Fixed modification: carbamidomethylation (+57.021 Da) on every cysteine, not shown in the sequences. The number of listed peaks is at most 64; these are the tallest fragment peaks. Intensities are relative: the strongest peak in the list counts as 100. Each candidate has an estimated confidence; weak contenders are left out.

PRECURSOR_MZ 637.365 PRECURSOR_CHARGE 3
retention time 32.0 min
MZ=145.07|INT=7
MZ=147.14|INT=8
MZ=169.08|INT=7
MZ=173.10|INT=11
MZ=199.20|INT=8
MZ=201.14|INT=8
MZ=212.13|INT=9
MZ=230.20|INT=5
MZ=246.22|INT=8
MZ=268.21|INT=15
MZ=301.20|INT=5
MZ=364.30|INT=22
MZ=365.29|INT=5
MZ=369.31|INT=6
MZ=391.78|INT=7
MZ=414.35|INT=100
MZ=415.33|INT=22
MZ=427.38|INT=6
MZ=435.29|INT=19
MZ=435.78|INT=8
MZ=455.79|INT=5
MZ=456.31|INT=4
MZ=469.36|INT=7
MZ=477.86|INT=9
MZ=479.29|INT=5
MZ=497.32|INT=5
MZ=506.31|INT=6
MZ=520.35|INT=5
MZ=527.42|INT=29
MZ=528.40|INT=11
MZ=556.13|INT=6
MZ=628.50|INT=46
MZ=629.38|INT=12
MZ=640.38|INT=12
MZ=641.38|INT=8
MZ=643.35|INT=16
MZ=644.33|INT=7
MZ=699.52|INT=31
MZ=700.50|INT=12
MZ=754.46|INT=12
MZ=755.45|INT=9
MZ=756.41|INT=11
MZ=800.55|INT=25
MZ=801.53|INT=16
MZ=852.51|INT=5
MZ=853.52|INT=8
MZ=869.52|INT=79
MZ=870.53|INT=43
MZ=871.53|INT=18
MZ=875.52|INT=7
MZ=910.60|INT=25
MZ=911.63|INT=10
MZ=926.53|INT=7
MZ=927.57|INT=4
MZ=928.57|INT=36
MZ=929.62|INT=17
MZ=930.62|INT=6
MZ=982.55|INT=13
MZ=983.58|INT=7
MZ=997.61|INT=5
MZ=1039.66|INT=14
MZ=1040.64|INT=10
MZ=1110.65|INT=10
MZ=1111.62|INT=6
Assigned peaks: 147.14 -> y1; 246.22 -> y2; 414.35 -> y4; 527.42 -> y5; 628.50 -> y6; 699.52 -> y7; 800.55 -> y8; 928.57 -> y10; 364.30 -> b3; 640.38 -> b5; 754.46 -> b6; 869.52 -> b7; 435.29 -> b7++; 982.55 -> b8; 1039.66 -> b9; 520.35 -> b9++; 1110.65 -> b10; 427.38 -> y9-H2O++; 910.60 -> y10-H2O; 455.79 -> y10-H2O++; 852.51 -> b7-NH3; 199.20 -> a2; 365.29 -> b3 13C; 415.33 -> y4 13C; 528.40 -> y5 13C; 629.38 -> y6 13C; 700.50 -> y7 13C; 801.53 -> y8 13C; 870.53 -> b7 13C; 911.63 -> y10-H2O 13C; 929.62 -> y10 13C; 983.58 -> b8 13C; 1040.64 -> b9 13C; 1111.62 -> b10 13C
Call: IIHYLNDIGATATIPAVK, 99%
Mods: none | Calculated monoisotopic mass: 1909.0673 Da | Share of listed intensity explained: 75% | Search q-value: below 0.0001 | Source protein: Ferritin Dps family protein (Nmar_0573, A9A256) | Position in protein: 58-75 | Precursor neutral mass: 1909.073 Da

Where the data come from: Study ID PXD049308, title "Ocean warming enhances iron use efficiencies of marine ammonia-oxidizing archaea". Derived from Nitrosopumilus maritimus SCM1. The study asks how growth temperature and iron availability interact to shape iron requirements and iron use efficiency in the marine ammonia-oxidizing archaeon Nitrosopumilus maritimus SCM1. Cultures were grown at 23, 27 and 32 °C under low-iron (250 nM) and high-iron (1.25 µM) conditions, and whole-cell proteomes were compared. Experimental condition: strain: SCM1; material: whole cells; medium: trace metal clean medium with 1 mM ammonia. Protein cleavage by trypsin. The spectra were recorded on Orbitrap Fusion. The fragment scans are low resolution (about ±0.5 m/z).